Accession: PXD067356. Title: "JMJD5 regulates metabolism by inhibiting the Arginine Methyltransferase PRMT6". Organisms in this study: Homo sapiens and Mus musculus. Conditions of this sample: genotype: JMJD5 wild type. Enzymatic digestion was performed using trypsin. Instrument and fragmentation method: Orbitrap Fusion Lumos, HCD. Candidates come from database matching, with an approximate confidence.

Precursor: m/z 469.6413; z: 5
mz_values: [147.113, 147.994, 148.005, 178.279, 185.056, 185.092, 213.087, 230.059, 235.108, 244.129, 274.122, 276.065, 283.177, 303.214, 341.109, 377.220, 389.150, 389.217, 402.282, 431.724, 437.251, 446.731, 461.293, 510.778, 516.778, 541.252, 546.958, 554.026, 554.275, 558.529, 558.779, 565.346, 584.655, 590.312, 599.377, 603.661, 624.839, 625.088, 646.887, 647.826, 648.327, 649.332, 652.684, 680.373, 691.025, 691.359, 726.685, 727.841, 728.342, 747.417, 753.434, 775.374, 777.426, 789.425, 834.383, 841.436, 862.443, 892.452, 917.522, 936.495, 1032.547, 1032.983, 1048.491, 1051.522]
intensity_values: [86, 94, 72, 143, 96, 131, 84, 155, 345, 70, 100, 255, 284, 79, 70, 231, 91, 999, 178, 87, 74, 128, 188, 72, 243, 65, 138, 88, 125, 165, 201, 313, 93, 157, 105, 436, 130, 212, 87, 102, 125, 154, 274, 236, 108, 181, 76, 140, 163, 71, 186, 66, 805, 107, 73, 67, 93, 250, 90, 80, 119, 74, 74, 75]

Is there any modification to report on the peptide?
Yes. Modification(s): carbamidomethylation on C2.

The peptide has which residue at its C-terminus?
Lysine, K.

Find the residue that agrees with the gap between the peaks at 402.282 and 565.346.
Subtraction gives 163.064, which matches the residue mass of tyrosine (Y) (163.063).

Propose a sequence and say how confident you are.
IC[Carbamidomethyl]DFGLARDIYKDPDYVRK
ID confidence: high

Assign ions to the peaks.
y1 at 147.113; internal DP-CO at 185.092; internal DP at 213.087; internal KD at 244.129; b2 at 274.122; internal C[Carbamidomethyl]D at 276.065; y4^2 at 283.177; y2 at 303.214; b3 at 389.150; y6^2 at 389.217; y3 at 402.282; y7^2 at 446.731; y8^2 at 510.778; y13^3 at 546.958; y4 at 565.346; y14^3 at 584.655; y15^3 at 603.661; y16^3 at 652.684; y5 at 680.373; y17^3 at 691.025; y17^3+i at 691.359; b13-H2O^2 at 775.374; y6 at 777.426; y7 at 892.452; b9 at 1048.491

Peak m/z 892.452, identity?
At m/z 892.452 the ion is y7, which denotes the last 7 residues (DPDYVRK), charge 1+.

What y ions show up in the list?
y1, y2, y3, y4, y5, y6, y7, y8, y13, y14, y15, y16 and y17.

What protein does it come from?
Vascular endothelial growth factor receptor 3 (FLT4, P35916, Homo sapiens), residues 1053 to 1071 (shared; other genes: 3).

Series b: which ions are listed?
b2, b3 and b9.